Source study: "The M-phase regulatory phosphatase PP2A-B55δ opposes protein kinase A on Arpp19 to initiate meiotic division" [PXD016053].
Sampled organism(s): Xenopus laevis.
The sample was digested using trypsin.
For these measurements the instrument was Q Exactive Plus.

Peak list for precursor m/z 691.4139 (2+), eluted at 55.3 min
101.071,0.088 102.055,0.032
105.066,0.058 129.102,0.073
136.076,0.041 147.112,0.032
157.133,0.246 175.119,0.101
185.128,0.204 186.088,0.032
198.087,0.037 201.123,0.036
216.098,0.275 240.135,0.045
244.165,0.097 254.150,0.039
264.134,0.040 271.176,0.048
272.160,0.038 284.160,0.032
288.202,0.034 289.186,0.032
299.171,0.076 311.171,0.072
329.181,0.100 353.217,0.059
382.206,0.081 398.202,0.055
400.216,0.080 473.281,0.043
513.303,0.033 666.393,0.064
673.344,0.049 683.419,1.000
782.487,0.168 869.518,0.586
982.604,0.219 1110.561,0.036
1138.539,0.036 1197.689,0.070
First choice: ALSQLSVPLGQLR
Estimated probability: 0.99
Intensity explained: 87%
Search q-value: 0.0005
Neutral mass: 1380.813 Da
Ion assignments:
101.071: immonium Q
157.133: a_2
175.119: y_1
185.128: b_2
186.088: internal GQ
198.087: internal SQ-H2O
201.123: internal LS
216.098: internal SQ
244.165: a_3
254.150: b_3-H2O
271.176: y_2-NH3
272.160: b_3
284.160: internal SVP
288.202: y_2
299.171: internal LGQ
311.171: internal LSQ-H2O
329.181: internal LSQ
382.206: b_4-H2O
400.216: b_4
473.281: y_4
513.303: b_5
666.393: y_6-NH3
683.419: y_6
782.487: y_7
869.518: y_8
982.604: y_9
1197.689: y_11